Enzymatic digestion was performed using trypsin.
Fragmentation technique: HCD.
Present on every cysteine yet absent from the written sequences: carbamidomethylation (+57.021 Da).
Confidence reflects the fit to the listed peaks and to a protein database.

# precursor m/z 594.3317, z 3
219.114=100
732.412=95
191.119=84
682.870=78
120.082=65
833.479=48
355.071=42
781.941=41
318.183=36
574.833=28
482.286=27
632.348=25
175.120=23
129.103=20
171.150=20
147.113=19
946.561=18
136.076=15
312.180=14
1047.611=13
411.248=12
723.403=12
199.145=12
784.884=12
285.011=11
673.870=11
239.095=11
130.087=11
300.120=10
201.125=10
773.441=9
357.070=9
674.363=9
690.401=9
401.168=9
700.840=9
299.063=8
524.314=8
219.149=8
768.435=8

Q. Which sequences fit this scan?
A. AFVVTDTTLTHLAVHR
Confidence in the match: 99%

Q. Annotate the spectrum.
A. imm. F at 120.082, int VV-CO at 171.150, y1 at 175.120, a2 at 191.119, int VV at 199.145, int VT at 201.125, b2 at 219.114, y2 at 312.180, b3 at 318.183, y3 at 411.248, y4 at 482.286, y9^2 at 524.314, y10^2 at 574.833, y11^2 at 632.348, y12-H2O^2 at 673.870, y12-NH3^2 at 674.363, y12^2 at 682.870, y13-H2O^2 at 723.403, y13^2 at 732.412, y14^2 at 781.941, y7 at 833.479, y8 at 946.561, y9 at 1047.611

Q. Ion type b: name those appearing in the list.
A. b2 and b3.